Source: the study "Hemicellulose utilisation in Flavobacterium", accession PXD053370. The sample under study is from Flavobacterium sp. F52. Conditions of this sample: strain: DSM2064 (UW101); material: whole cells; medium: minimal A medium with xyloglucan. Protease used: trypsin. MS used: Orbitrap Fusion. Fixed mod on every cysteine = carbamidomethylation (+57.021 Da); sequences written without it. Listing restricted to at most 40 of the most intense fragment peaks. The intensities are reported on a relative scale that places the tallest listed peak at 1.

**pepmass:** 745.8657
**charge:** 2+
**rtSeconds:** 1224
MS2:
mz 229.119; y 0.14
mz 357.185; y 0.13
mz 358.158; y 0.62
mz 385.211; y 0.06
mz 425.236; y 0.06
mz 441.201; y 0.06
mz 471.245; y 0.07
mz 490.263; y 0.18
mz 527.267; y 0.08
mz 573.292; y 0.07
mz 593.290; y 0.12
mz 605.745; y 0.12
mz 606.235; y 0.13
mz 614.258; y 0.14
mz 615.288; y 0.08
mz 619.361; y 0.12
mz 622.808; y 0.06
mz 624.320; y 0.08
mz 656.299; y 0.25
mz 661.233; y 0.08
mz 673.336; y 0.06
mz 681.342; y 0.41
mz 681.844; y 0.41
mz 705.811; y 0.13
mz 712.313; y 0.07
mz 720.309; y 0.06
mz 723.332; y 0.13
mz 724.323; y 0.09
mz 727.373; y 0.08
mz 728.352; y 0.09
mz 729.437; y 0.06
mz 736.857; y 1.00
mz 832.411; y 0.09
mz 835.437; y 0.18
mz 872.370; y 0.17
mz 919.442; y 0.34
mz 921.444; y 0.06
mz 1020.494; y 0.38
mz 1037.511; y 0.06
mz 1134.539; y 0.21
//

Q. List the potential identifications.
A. LDELTSDNISQQK [very strong, 99%]

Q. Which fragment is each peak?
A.
- 229.119: b2
- 358.158: b3
- 471.245: b4
- 490.263: y4
- 622.808: y11-H2O++
- 736.857: prec-H2O++
- 832.411: y7
- 919.442: y8
- 1020.494: y9

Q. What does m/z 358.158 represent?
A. The signal at m/z 358.158 is annotated b3: the first 3 residues (LDE), charge 1+.